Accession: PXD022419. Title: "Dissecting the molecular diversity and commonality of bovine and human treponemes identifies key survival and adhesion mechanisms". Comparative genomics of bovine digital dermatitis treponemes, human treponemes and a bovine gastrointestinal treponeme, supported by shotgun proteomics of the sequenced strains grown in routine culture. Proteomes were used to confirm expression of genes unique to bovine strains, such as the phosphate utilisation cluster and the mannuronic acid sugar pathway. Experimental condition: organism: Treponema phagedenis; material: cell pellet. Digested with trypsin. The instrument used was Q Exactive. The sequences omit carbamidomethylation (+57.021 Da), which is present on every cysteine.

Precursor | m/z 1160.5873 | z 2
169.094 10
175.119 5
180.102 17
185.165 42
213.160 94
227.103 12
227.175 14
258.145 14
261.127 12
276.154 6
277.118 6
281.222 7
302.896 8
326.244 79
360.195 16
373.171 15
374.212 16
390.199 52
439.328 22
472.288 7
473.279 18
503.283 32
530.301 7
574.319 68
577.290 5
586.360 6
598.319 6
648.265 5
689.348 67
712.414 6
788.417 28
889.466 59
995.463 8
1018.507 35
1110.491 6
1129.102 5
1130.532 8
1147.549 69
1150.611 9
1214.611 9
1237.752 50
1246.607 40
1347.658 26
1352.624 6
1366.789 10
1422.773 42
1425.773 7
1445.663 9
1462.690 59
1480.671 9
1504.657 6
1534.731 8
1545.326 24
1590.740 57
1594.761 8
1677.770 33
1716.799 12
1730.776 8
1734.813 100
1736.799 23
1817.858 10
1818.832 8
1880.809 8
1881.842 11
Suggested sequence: VIILM(ox)GSGADTVEETVDALNEK
Confidence: very high
Chemical formula: C98H166N24O38S
Matched intensity: 74%
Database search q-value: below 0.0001
Neutral mass: 2319.160 Da
Explained peaks: {"y2+": 276.154, "y3+": 390.199, "y4+": 503.283, "y5+": 574.319, "y6+": 689.348, "y7+": 788.417, "y8+": 889.466, "y9+": 1018.507, "y10+": 1147.549, "y11+": 1246.607, "y12+": 1347.658, "y13+": 1462.690, "y15+": 1590.740, "y16+": 1677.770, "y17+": 1734.813, "y18+": 1881.842, "b2+": 213.160, "b3+": 326.244, "b4+": 439.328, "b5+": 586.360, "b18+": 1817.858, "y2-H2O+": 258.145, "y3-NH3+": 373.171, "y10-NH3+": 1130.532, "y13-NH3+": 1445.663, "y17-H2O+": 1716.799, "b7-H2O+": 712.414, "a2+": 185.165, "internal-II": 227.175, "internal-LM(ox)": 261.127, "internal-ILM(ox)": 374.212}